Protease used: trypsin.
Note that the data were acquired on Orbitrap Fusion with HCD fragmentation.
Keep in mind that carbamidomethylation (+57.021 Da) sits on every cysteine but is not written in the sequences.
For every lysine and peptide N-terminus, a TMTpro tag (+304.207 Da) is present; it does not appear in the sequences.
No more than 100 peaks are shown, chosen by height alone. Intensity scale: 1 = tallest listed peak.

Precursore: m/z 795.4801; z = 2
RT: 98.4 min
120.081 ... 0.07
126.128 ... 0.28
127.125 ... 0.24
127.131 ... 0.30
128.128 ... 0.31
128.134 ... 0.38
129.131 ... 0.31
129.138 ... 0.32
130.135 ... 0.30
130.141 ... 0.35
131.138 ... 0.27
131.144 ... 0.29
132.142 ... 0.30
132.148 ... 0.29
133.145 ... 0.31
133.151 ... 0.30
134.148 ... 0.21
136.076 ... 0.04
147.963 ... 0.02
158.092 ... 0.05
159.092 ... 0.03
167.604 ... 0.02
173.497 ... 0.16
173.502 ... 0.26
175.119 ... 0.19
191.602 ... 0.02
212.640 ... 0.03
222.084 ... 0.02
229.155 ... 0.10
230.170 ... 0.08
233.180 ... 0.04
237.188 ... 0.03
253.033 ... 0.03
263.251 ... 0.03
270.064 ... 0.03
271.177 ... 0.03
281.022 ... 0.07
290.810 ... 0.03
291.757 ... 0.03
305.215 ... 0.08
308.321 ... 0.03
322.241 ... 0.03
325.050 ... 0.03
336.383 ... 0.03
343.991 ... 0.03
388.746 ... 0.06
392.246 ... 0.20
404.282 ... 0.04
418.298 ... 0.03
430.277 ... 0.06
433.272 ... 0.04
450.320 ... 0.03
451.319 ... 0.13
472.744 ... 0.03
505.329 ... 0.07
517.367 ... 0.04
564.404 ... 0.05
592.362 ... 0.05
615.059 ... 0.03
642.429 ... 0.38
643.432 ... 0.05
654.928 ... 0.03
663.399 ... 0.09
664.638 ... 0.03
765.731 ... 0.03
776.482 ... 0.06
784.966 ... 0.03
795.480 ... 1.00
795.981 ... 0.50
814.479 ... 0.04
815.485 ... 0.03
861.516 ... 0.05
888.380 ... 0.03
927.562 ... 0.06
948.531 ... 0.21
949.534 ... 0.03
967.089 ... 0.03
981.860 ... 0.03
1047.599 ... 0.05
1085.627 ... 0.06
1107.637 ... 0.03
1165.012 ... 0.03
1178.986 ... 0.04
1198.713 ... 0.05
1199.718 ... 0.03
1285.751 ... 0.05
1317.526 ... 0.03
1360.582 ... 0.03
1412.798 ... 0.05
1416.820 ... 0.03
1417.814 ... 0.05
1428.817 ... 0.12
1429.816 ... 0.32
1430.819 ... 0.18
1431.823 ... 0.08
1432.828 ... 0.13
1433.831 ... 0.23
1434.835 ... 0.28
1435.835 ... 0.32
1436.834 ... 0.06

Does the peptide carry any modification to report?
Nope.

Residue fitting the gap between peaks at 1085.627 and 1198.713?
Delta = 113.086; match: leucine or isoleucine (L/I) (residue mass 113.084).

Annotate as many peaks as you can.
175.119: y1, 430.277: y4, 642.429: y6, 814.479: y8, 927.562: y9, 1085.627: y11, 1198.713: y12, 392.246: b1, 505.329: b2, 592.362: b3, 663.399: b4, 776.482: b5, 948.531: b7, 1047.599: b8, 158.092: y1-NH3, 271.177: y2-NH3, 795.480: precursor++, 305.215: cleaved tag, 126.128: tag reporter, 127.125: tag reporter, 127.131: tag reporter, 128.128: tag reporter, 128.134: tag reporter, 129.131: tag reporter, 129.138: tag reporter, 130.135: tag reporter, 130.141: tag reporter, 131.138: tag reporter, 131.144: tag reporter, 132.142: tag reporter, 132.148: tag reporter, 133.145: tag reporter, 133.151: tag reporter, 134.148: tag reporter, 643.432: y6 M+1, 795.981: precursor++ M+1, 815.485: y8 M+1, 949.534: b7 M+1, 1199.718: y12 M+1

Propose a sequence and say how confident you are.
SLSALGDVIAALR [0.99]

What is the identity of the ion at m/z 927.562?
The peak at m/z 927.562 is the ion y9, which here means the last 9 residues (LGDVIAALR), charge 1+.

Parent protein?
Kinesin-like protein (Kifc3, A0A8I5ZSI9), residues 855 to 867 (other genes whose proteins hold it: 1).

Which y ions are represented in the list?
y1, y4, y6, y8, y9, y11 and y12.

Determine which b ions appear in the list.
b1, b2, b3, b4, b5, b7 and b8.